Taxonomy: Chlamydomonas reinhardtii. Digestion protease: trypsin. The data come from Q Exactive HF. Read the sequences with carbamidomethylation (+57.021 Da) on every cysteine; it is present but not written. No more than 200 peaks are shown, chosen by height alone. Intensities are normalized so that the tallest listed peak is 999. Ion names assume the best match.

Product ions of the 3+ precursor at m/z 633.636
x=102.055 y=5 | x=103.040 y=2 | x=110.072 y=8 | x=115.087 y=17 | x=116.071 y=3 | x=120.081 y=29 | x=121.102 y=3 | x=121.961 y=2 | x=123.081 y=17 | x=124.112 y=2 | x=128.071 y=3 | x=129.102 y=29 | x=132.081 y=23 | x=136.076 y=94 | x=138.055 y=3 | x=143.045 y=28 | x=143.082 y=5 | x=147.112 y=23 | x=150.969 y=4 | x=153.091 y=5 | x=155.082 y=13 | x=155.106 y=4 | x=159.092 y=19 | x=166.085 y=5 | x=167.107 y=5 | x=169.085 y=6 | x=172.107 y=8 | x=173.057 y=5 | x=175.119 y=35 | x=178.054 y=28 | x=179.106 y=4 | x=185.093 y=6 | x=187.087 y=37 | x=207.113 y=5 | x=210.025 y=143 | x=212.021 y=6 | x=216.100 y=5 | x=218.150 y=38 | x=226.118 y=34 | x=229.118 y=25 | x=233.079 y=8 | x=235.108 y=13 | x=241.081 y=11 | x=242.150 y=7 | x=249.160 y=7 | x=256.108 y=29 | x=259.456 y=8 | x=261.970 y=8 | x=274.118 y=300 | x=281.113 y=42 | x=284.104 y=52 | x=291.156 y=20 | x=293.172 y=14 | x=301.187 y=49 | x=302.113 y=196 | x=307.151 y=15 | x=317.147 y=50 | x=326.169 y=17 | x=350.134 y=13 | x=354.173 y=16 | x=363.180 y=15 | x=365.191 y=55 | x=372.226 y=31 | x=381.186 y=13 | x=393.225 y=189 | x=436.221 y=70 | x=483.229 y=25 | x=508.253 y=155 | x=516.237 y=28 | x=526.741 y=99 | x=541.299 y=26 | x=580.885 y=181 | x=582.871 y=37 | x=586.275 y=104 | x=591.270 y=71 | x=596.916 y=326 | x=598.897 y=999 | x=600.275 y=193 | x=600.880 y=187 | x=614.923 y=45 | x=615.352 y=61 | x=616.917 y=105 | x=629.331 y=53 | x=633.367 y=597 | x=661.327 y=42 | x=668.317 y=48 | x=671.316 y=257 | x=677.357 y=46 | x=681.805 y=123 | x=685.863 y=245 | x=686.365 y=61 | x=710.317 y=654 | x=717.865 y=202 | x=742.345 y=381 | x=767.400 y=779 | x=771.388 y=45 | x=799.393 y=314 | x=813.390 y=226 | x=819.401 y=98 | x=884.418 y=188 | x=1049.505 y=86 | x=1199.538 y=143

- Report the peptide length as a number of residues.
  It contains 15 residues.

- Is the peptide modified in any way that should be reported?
  Yes. The peptide carries the following: oxidation on M13.

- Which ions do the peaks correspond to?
  * 147.112 = y1
* 218.150 = y2
* 365.191 = y3
* 436.221 = y4
* 661.327 = y11++
* 717.865 = y12++
* 799.393 = y13++
* 302.113 = b2
* 129.102 = y1-H2O
* 301.187 = y3-CH4SO
* 372.226 = y4-CH4SO
* 685.863 = y12-CH4SO++
* 767.400 = y13-CH4SO++
* 284.104 = b2-H2O
* 274.118 = a2
* 102.055 = imm. E
* 136.076 = imm. Y
* 159.092 = imm. W
* 686.365 = y12-CH4SO++ 13C

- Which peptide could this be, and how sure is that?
  DWYLQREEETLAM[+15.9949]AK
Reliability: confident
Likely interfering peptide: GDDHAARLESFYGPQAAAYDAFR (4+), giving b2 173.057, y1 175.119, y3 393.225, y4 508.253, y5 671.316, y7 813.390, b11 1199.538